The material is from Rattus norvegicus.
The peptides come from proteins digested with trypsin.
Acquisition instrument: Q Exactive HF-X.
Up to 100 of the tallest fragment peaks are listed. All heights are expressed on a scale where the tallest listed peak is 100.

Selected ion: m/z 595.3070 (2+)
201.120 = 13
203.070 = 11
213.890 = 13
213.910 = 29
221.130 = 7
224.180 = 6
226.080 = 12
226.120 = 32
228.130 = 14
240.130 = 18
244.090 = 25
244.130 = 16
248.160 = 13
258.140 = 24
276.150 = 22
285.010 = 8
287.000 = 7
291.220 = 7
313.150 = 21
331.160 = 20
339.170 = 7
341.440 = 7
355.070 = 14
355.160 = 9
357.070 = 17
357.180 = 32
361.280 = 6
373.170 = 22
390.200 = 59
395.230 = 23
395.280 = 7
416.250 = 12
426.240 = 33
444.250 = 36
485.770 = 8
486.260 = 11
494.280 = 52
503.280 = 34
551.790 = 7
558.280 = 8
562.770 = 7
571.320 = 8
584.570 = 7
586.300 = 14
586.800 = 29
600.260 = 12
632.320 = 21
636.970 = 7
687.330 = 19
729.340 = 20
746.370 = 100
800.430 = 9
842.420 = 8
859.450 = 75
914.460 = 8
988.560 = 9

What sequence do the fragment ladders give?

The precursor has m/z 595.3070 and charge 2+, which gives a neutral mass of 1188.599 Da.

We read the y series from the C-terminus, starting from water plus a proton (19.018):
y2 276.150: +257.132 = a gap that may be A + W, or E + K, or R + T (this step gives no order)
y3 390.200: +114.050 = N
y4 503.280: +113.080 = L/I
y5 632.320: +129.040 = E
y6 746.370: +114.050 = N
y7 859.450: +113.080 = L/I
From the final y ion to the full peptide (MH+): 330.16 = residues left unassigned

b-ion series, N-terminus onward, starting at 1.007 (a proton):
b2 203.070: +202.063 = a gap that may be A + M, or C + V, or D + S (this step gives no order)
b3 331.160: +128.090 = K
b4 444.250: +113.090 = L/I
b5 558.280: +114.030 = N
b6 687.330: +129.050 = E
b7 800.430: +113.100 = L/I
b8 914.460: +114.030 = N
Step from the last b ion to MH+ less water: 257.14 = a gap that may be A + W, or E + K, or R + T (this step gives no order)

Combined: [202.063]KLNELN[257.132]. These steps give only the mass of each gap. L is written for L/I.

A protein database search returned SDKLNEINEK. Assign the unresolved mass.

202.063 = SD (calculated 202.059)
257.132 = EK (calculated 257.138)
The whole peptide comes to 1188.599 Da, against 1188.599 measured.

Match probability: 99%
Annotated peaks: y(2) (276.150) | y(3) (390.200) | y(4) (503.280) | y(5) (632.320) | y(6) (746.370) | y(7) (859.450) | y(8) 2+ (494.280) | y(9) 2+ (551.790) | b(2) (203.070) | b(3) (331.160) | b(4) (444.250) | b(5) (558.280) | b(6) (687.330) | b(7) (800.430) | b(8) (914.460) | y(2)-H2O (258.140) | y(3)-NH3 (373.170) | y(4)-NH3 (486.260) | y(6)-NH3 (729.340) | y(7)-NH3 (842.420) | y(8)-NH3 2+ (485.770) | b(3)-H2O (313.150) | b(4)-H2O (426.240) | a(4) (416.250) | precursor-H2O 2+ (586.300) | precursor-NH3 2+ (586.800) | internal DK (244.130)